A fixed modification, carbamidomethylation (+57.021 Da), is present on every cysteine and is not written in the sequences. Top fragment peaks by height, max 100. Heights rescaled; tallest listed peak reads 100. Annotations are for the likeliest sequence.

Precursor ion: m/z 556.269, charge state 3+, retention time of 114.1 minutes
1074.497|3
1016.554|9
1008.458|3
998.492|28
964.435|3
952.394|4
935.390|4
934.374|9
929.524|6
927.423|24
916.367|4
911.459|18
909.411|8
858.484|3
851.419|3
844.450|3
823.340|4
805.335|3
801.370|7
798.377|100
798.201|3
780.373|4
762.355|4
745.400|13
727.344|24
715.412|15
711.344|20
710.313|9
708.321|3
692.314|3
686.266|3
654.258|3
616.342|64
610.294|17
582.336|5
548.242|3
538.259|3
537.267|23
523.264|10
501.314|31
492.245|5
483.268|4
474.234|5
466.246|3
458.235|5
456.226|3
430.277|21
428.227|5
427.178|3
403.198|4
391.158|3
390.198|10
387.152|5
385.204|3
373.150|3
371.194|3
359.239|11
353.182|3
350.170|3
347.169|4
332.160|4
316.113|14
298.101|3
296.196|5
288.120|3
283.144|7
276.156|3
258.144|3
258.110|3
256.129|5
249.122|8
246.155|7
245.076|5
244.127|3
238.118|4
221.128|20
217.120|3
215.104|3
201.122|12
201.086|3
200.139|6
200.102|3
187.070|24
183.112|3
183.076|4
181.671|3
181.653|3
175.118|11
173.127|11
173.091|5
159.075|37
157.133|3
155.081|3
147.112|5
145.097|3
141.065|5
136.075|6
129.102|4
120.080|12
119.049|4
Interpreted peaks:
175.118 y1 +R
246.155 y2 +A
359.239 y3 +I
430.277 y4 +A
501.314 y5 +A
616.342 y6 +D
715.412 y7 +V
844.450 y8 +E
1074.497 y10 +DD
249.122 b2 +TF
350.170 b3 +T
492.245 b5 +AA
708.321 b7 +TD
823.340 b8 +D
952.394 b9 +E
332.160 b3-H2O
403.198 b4-H2O
474.234 b5-H2O
805.335 b8-H2O
934.374 b9-H2O
221.128 a2
244.127 internal-TAA
258.110 internal-DAA
288.120 internal-ATD
371.194 internal-DAAI
120.080 imm(F)
Top candidate: TFTAATDDEVDAAIAR (99%)
PTMs: none | Explained intensity: 30% | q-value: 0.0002 | Protein: Succinate-semialdehyde dehydrogenase [NADP(+)] 1 (gabD1, P9WNX9)
Looks chimeric with: ISISTSGGSFR (2+), giving b2 201.122, y5 523.264, y6 610.294, y7 711.344, y8 798.377, y9 911.459, y10 998.492

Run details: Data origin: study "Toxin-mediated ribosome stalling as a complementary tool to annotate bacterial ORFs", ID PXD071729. This one is from Mycobacterium tuberculosis H37Rv. For digestion, trypsin was used. The experiment used Orbitrap Eclipse as its mass spectrometer.